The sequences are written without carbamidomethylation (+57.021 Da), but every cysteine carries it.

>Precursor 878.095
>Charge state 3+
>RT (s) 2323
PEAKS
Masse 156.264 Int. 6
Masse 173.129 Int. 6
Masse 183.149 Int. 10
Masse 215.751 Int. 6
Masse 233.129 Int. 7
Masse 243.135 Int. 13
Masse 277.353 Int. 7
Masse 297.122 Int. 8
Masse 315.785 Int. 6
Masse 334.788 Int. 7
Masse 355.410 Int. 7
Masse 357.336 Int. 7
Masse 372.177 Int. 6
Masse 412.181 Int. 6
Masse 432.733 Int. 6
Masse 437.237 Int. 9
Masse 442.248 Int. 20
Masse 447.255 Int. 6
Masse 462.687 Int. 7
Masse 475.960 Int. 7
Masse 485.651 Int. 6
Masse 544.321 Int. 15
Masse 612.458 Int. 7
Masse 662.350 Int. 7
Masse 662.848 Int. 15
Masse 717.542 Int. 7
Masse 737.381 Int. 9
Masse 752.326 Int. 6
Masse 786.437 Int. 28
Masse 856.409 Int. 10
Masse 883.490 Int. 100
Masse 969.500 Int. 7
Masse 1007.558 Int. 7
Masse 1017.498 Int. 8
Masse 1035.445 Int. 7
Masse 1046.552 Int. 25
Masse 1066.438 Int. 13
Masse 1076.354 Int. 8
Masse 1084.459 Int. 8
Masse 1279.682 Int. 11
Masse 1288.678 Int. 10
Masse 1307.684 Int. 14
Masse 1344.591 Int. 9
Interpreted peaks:
243.135: IE internal
372.177: ELE internal
437.237: PPIE internal
442.248: y8^2
447.255: y4
752.326: b6-H2O
786.437: y7
883.490: y8
1046.552: y9
1084.459: b10-H2O
1288.678: y11
1344.591: b12
Peptide: EYKDSFTGSSIELEYPPIENSVK
ID confidence: 60%
Not ruled out: n/a
Measured neutral mass: 2631.263 Da

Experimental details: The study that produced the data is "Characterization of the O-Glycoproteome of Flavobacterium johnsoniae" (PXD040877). The sample analysed here came from Flavobacterium johnsoniae UW101. The digestion used trypsin. Data acquired on Orbitrap Fusion Lumos.